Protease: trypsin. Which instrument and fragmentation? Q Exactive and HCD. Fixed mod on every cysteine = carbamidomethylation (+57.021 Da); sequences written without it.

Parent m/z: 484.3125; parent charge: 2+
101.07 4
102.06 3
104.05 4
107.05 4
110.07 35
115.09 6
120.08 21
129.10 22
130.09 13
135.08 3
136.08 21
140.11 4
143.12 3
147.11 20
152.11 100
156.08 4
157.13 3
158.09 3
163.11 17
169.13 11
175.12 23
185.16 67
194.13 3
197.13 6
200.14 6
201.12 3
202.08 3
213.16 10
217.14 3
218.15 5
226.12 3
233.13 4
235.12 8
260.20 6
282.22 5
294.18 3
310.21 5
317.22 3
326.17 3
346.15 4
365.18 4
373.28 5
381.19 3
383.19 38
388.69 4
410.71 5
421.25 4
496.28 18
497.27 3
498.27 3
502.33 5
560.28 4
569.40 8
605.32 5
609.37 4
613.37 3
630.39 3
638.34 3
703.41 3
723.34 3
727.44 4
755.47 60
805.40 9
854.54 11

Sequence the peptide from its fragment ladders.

Given a precursor m/z of 484.3125 and a charge of 2+, the neutral mass equals 966.610 Da.

y ions, from the C-terminus, starting at water plus a proton (19.018):
y1 147.11: +128.09 = K
y2 260.20: +113.09 = L/I
y3 373.28: +113.08 = L/I
y? 569.40: +196.12 = a gap, perhaps P + V
y? 755.47: +186.07 = a gap, perhaps W, or A + D, or E + G
y? 854.54: +99.07 = V
Step from the last y ion to MH+: 113.08 = L/I

What the steps support is LV[186.07][196.12]LLK; they leave the rest open. L is written for L/I.

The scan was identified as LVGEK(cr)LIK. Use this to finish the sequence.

186.07: GE, 186.064 by calculation
196.12: K(cr), 196.121 by calculation
Peptide mass: 966.611 Da (calculated).

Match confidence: very strong
Annotated peaks:
* 185.16 = a2
* 755.47 = y6
* 383.19 = int(GEK(cr))
* 129.10 = y1-H2O
* 147.11 = y1
* 496.28 = int(GEK(cr)L)
* 130.09 = y1-NH3
* 854.54 = y7
* 213.16 = b2
* 569.40 = y4
* 260.20 = y2
* 373.28 = y3
* 365.18 = int(GEK(cr)-H2O)
* 102.06 = imm(E)